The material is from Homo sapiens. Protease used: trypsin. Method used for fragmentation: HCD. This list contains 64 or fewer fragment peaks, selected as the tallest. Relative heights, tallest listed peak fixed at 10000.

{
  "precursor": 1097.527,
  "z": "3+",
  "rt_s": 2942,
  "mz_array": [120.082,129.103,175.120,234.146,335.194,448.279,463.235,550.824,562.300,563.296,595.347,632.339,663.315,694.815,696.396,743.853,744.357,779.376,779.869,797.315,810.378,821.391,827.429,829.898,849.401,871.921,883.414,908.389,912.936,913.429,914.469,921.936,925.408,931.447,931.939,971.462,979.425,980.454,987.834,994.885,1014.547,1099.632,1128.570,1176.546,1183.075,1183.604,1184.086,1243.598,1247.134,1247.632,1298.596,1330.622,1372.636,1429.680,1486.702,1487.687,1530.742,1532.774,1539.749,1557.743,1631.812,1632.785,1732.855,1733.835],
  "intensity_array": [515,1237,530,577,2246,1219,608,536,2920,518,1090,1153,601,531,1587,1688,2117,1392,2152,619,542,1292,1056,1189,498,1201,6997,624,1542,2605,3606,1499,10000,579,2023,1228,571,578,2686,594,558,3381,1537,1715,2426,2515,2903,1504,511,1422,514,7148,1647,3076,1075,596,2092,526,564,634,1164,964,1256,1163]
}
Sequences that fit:
1) KFGNSEFDPPGPNVATTTVSDDVSMTFITSK with an M+1 precursor	0.90
Modified residues: none | Protein: Eukaryotic translation initiation factor 3 subunit G (EIF3G, O75821) | Position in protein: 104-134 | Observed mass: 3289.559 Da (M+1 peak)
Labelled peaks:
* 120.082 = F immonium
* 129.103 = y1-H2O
* 234.146 = y2
* 335.194 = y3
* 448.279 = y4
* 463.235 = PPGPN internal
* 562.300 = PPGPNV internal
* 595.347 = y5
* 663.315 = b6
* 696.396 = y6
* 743.853 = b14 2+
* 744.357 = b14 2+ iso1
* 779.376 = b15 2+
* 810.378 = b7
* 821.391 = b16-NH3 2+
* 827.429 = y7
* 829.898 = b16 2+
* 871.921 = b17-NH3 2+
* 908.389 = b8-NH3
* 914.469 = y8
* 921.936 = b18-H2O 2+
* 925.408 = b8
* 971.462 = b19-H2O 2+
* 1128.570 = y10
* 1176.546 = b11
* 1183.075 = y23 2+
* 1243.598 = y11
* 1330.622 = y12
* 1429.680 = y13
* 1486.702 = b14
* 1530.742 = y14
* 1539.749 = b15-H2O
* 1557.743 = b15
* 1631.812 = y15
* 1732.855 = y16